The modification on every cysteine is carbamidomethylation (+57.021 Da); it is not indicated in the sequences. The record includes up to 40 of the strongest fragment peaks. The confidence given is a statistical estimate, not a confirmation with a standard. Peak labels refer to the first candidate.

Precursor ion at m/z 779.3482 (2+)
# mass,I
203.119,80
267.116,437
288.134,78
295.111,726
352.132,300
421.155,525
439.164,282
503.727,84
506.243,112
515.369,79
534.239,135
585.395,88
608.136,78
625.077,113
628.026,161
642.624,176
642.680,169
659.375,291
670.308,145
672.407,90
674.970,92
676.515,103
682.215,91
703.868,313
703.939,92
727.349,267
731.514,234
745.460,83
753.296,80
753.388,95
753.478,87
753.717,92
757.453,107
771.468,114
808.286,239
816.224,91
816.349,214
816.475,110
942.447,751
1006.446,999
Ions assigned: y8 = 1006.446; y8 2+ = 503.727; b2 +M(+15.99)F = 295.111; b3 +G = 352.132; b4 +S = 439.164; y8-CH4SO = 942.447; b3-CH4SO = 288.134; b4-H2O = 421.155; b5-H2O = 534.239; a2 = 267.116
Proposed sequence: M(+15.99)FGSIPM(+15.99)QACQQK (prob. 0.90)
Modifications: oxidation on M1 and oxidation on M7
Formula: C64H104N18O21S3
Bonds covered: 4 of 12
Protein: Zinc finger CCHC domain-containing protein 8 (Zcchc8, Q9CYA6)
Residues the ladder does not order: M1-F2, P6-K13

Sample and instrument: Sampled organism(s): Mus musculus. The sample: strain: mHippoE-2; material: hippocampal cell line lysate; extract: RNA pulldown, streptavidin-agarose, biotin elution. enzyme=trypsin. The mass spectrometer was Q Exactive HF.